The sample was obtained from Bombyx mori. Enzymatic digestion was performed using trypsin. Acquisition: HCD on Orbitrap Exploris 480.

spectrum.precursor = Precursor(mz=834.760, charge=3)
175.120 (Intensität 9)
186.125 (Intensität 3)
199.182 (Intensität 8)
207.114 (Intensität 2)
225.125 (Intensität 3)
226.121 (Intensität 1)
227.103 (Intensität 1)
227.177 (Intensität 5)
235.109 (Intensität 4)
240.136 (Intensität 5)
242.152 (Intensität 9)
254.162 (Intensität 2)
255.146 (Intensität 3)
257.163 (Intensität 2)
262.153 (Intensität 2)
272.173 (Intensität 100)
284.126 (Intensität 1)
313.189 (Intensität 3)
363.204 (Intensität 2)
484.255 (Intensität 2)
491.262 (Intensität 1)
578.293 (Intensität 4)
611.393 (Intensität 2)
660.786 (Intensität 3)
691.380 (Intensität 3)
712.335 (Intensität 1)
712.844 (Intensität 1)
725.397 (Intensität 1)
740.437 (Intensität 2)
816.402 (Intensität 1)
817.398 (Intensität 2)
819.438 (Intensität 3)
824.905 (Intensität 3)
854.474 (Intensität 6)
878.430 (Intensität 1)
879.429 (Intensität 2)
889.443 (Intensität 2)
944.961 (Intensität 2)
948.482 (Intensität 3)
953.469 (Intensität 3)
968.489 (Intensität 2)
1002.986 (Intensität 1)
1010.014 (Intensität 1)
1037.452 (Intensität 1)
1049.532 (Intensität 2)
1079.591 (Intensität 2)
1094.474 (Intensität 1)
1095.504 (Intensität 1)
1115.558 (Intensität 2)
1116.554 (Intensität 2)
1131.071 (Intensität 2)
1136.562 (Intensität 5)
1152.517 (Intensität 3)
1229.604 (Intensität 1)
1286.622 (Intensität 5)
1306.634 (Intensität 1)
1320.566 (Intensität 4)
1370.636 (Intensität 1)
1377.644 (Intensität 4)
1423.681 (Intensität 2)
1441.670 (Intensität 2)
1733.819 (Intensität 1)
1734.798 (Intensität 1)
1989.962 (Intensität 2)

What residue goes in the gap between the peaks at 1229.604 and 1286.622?
The difference is 57.018, which corresponds to glycine (G), residue mass 57.021.

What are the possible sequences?
LQAK(+57.02)LENPQHGNFNEQLPDPR
Estimated confidence: 90%

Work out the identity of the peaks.
175.120 (y1), 225.125 (b2-NH3), 226.121 (internal-PQ), 242.152 (b2), 254.162 (y2-H2O), 255.146 (y2-NH3), 257.163 (internal-AK(+57.02)), 272.173 (y2), 313.189 (b3), 363.204 (y6++), 484.255 (y4), 611.393 (b5), 725.397 (y6), 740.437 (b6), 816.402 (b14-NH3++), 854.474 (b7), 889.443 (b15++), 944.961 (b16-NH3++), 953.469 (b16++), 968.489 (y8), 1002.986 (y17++), 1010.014 (b17++), 1049.532 (b18-H2O++), 1079.591 (b9), 1115.558 (y9), 1131.071 (y19++), 1229.604 (y10), 1286.622 (y11), 1423.681 (y12)

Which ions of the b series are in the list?
b2, b3, b5, b6, b7, b9, b15, b16 and b17.

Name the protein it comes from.
Vitellogenin (VG, Q27309), residues 76 to 96; number of other genes with the same peptide: 1.